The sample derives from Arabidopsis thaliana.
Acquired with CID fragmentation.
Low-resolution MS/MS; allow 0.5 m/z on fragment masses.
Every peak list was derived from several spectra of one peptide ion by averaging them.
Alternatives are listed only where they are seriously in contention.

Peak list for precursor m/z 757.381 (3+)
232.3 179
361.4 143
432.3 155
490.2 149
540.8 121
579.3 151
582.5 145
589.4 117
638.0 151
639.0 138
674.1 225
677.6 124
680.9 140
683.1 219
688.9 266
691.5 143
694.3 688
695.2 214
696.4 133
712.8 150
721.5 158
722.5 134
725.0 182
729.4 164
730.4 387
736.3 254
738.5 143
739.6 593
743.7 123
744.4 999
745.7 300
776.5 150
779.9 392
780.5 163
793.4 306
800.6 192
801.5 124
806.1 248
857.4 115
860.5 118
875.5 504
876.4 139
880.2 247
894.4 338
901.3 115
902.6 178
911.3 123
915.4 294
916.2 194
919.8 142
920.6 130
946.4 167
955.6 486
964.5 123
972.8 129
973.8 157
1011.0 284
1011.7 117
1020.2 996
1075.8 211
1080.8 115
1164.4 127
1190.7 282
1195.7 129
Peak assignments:
y2 or b2 2+ 232.3
y4 432.3
y9 2+ 540.8
y5 579.3
b10 2+ 688.9
y6 694.3
y6 iso1 695.2
b11-H2O 2+ 730.4
b11 2+ 739.6
b5 776.5
b12-H2O 2+ 779.9
y7 793.4
b6 875.5
y8 894.4
b15 2+ 955.6
b16-H2O 2+ 1011.0
b16 2+ 1020.2
b8 1075.8
b9 1190.7
y10 1195.7
Top candidate: [iTRAQ8plex]-TGVDVVSLDWTVDM[Oxidation]AEGR 99%
Modified residues: an iTRAQ 8-plex tag on the N-terminus and oxidation on M14
Chemical formula: C90[13C]7H156N25[15N]O34S
Calculated monoisotopic mass: 2269.1203 Da
Cleavages seen: 11 of 17
Organism: Arabidopsis thaliana